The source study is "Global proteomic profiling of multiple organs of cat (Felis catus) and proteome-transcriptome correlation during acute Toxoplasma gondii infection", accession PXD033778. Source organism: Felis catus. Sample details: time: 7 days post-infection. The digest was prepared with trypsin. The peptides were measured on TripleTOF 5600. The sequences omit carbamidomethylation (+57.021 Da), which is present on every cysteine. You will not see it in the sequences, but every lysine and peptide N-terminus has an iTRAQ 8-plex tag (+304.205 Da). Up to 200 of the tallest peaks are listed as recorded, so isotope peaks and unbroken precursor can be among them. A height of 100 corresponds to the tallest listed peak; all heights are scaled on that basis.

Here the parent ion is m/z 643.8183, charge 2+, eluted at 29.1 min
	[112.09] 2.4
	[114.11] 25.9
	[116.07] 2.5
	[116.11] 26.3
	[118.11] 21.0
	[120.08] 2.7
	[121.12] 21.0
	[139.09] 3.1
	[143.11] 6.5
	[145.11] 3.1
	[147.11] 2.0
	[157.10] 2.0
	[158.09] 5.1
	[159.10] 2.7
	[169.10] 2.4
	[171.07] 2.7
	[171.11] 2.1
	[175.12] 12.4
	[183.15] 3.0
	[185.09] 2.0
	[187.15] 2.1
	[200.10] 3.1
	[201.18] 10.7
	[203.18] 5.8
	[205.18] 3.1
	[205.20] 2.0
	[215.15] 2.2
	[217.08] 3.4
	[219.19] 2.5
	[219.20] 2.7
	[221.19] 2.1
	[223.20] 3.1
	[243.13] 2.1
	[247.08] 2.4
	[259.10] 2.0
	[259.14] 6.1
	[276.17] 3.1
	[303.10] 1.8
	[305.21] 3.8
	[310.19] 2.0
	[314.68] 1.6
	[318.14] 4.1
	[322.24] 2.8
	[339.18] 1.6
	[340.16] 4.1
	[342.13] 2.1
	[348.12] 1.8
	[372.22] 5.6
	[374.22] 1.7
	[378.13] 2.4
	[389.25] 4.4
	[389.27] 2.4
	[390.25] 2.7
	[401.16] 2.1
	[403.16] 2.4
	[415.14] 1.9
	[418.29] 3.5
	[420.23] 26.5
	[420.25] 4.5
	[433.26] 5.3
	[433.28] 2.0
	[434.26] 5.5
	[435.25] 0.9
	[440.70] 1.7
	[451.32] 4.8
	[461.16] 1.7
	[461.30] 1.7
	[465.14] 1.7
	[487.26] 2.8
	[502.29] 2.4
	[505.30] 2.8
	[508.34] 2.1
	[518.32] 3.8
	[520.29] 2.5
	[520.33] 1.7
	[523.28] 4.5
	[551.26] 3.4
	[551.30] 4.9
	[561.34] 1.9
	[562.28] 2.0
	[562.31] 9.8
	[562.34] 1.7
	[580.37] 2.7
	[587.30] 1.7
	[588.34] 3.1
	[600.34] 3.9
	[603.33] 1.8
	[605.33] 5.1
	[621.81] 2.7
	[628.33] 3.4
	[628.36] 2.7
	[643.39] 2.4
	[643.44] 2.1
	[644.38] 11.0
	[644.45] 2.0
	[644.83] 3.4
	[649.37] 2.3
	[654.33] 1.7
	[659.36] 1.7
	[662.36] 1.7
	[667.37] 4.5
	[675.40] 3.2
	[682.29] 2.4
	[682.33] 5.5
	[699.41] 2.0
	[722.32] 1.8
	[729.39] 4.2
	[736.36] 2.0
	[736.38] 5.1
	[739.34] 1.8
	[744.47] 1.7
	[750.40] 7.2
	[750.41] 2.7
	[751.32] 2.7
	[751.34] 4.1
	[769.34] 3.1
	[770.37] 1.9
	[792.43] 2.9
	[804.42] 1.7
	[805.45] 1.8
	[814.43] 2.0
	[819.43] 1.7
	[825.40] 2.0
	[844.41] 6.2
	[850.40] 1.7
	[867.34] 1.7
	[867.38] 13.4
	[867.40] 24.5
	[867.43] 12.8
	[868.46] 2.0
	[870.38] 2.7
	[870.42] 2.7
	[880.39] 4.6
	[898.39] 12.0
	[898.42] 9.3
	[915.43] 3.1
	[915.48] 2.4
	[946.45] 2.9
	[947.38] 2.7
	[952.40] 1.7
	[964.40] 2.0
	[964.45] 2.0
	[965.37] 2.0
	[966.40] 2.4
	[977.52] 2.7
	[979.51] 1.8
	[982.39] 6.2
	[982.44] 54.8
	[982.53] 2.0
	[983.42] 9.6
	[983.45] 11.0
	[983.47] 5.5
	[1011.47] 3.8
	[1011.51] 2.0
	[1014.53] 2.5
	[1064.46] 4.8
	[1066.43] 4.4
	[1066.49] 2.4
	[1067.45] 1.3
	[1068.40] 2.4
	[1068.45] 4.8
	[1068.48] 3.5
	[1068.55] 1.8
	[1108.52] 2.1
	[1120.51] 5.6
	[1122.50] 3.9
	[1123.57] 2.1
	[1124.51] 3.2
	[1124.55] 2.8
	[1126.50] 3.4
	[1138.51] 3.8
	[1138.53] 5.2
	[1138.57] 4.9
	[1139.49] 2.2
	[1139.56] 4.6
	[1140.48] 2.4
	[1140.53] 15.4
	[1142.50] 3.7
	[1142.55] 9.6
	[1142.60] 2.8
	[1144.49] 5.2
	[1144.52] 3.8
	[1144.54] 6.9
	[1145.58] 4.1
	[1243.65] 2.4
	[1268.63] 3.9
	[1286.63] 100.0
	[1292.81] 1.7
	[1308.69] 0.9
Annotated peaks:
p	1286.63
b1	420.23
reporter	116.11
reporter	114.11
y7	867.40
reporter	118.11
reporter	121.12
y1	175.12
b5	898.39
y2-NH3	259.14
y3-NH3	372.22
b3	682.33
y5	605.33
y1-NH3	158.09
y6	736.38
b5-H2O	880.39
a2	523.28
y3	389.25
b4-H2O	751.34
b6	1011.47
y2	276.17
b4	769.34
imm. R-NH3	112.09
internal MSE	348.12
a3	654.33
y5-H2O	587.30
Candidates:
1) DMMSELTR	confident
Calculated monoisotopic mass: 1285.6313 Da
Bond coverage: 7 of 7
From protein: ELMO domain-containing protein (ELMO1, A0ABI7WGA2)
Observed mass: 1285.622 Da